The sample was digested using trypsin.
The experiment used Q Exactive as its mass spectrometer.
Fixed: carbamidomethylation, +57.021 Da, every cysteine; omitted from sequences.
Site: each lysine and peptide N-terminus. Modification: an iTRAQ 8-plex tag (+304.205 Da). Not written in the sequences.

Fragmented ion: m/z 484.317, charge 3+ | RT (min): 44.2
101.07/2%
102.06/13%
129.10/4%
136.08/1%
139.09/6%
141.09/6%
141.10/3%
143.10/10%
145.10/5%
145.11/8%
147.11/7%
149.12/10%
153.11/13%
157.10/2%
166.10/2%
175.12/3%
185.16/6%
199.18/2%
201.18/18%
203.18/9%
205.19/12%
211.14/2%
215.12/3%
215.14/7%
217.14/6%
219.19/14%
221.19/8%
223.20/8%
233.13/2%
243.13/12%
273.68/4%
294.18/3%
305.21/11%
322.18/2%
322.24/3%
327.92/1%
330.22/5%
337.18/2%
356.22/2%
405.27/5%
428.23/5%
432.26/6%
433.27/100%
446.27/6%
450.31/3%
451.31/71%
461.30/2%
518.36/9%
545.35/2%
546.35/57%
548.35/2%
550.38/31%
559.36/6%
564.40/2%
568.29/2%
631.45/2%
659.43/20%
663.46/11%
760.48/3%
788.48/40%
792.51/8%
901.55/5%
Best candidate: QILEVLK (35%); alternatively QIIEVLK (30%); alternatively QLIEVLK (30%)
Observed mass: 1449.929 Da
Peak identities (best match):
101.07/2% (unassigned)
102.06/13% (imm. E)
129.10/4% (unassigned)
136.08/1% (unassigned)
139.09/6% (unassigned)
141.09/6% (unassigned)
141.10/3% (unassigned)
143.10/10% (unassigned)
145.10/5% (unassigned)
145.11/8% (unassigned)
147.11/7% (unassigned)
149.12/10% (unassigned)
153.11/13% (unassigned)
157.10/2% (unassigned)
166.10/2% (unassigned)
175.12/3% (unassigned)
185.16/6% (unassigned)
199.18/2% (unassigned)
201.18/18% (unassigned)
203.18/9% (unassigned)
205.19/12% (unassigned)
211.14/2% (unassigned)
215.12/3% (unassigned)
215.14/7% (int(LE-CO))
217.14/6% (unassigned)
219.19/14% (unassigned)
221.19/8% (unassigned)
223.20/8% (unassigned)
233.13/2% (unassigned)
243.13/12% (int(LE))
273.68/4% (unassigned)
294.18/3% (unassigned)
305.21/11% (whole tag)
322.18/2% (unassigned)
322.24/3% (unassigned)
327.92/1% (unassigned)
330.22/5% (unassigned)
337.18/2% (unassigned)
356.22/2% (int(ILE))
405.27/5% (a1)
428.23/5% (unassigned)
432.26/6% (unassigned)
433.27/100% (b1)
446.27/6% (unassigned)
450.31/3% (unassigned)
451.31/71% (y1)
461.30/2% (unassigned)
518.36/9% (a2)
545.35/2% (unassigned)
546.35/57% (b2)
548.35/2% (unassigned)
550.38/31% (unassigned)
559.36/6% (unassigned)
564.40/2% (y2)
568.29/2% (unassigned)
631.45/2% (unassigned)
659.43/20% (b3)
663.46/11% (y3)
760.48/3% (a4)
788.48/40% (b4)
792.51/8% (y4)
901.55/5% (unassigned)